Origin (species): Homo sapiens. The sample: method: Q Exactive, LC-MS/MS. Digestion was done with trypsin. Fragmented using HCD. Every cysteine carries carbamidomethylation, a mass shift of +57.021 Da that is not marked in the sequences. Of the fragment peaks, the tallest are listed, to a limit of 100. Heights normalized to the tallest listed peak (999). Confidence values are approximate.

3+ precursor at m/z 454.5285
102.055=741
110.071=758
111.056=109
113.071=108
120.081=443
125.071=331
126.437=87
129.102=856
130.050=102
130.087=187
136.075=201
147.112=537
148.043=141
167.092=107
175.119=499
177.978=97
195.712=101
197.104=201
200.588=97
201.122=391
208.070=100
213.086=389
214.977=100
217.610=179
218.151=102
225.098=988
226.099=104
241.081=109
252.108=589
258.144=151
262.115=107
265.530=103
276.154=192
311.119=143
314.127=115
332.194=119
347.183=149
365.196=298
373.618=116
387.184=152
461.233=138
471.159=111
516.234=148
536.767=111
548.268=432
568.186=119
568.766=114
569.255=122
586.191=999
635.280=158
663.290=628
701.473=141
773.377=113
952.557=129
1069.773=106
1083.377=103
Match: SHMDDLN[+0.9840]SENAK (99%)
PTMs: deamidation on N7 | Calculated mass: 1360.5565 Da | Precursor error: +5.3 ppm | Explained intensity: 52% | From protein: Golgin subfamily B member 1 (GOLGB1, Q14789) | Position in protein: 2517-2528 | Observed mass: 1360.564 Da
Assigned peaks:
586.191  b5
225.098  b2
129.102  y1-H2O
110.071  imm. H
102.055  imm. E
663.290  y6
147.112  y1
548.268  y5
201.122  y2-NH3
197.104  a2
130.087  y1-NH3
461.233  y4
332.194  y3
568.186  b5-H2O
471.159  b4
218.151  y2